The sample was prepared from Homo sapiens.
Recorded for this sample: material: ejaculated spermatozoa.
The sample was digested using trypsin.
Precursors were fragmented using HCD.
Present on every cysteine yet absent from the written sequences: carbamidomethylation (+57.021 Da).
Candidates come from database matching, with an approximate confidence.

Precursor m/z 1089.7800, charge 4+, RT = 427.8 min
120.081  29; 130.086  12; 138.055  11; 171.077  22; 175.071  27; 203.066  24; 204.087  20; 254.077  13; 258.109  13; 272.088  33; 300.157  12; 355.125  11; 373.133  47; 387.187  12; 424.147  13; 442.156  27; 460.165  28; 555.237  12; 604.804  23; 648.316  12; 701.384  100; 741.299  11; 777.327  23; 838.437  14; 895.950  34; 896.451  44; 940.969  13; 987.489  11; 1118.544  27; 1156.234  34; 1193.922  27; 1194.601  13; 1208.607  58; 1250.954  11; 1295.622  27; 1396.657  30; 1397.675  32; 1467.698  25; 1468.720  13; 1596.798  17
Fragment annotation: y6 701.384 | y7 838.437 | y10 1208.607 | y10++ 604.804 | y11 1295.622 | y11++ 648.316 | y13 1467.698 | y17++ 940.969 | y24+++ 896.451 | y29+++ 1118.544 | y30+++ 1156.234 | y31+++ 1193.922 | b2 203.066 | b8 777.327 | y1-NH3 130.086 | b3-H2O 272.088 | b4-H2O 373.133 | b5-H2O 460.165 | a2 175.071 | internal-LDA 300.157 | internal-SLDA 387.187 | immonium F 120.081
Best hit: DSSTSLDAIIEFLNYHNEVDIVGN[+0.9840]IQATSPCLHPTDLQK 45%; alternatively DSSTSLDAIIEFLNYHNEVDIVGNIQ[+0.9840]ATSPCLHPTDLQK 25%; alternatively DSSTSLDAIIEFLNYHN[+0.9840]EVDIVGNIQATSPCLHPTDLQK 10%; alternatively DSSTSLDAIIEFLN[+0.9840]YHNEVDIVGNIQATSPCLHPTDLQK 10%
The site of the modification is ambiguous.
Species: Homo sapiens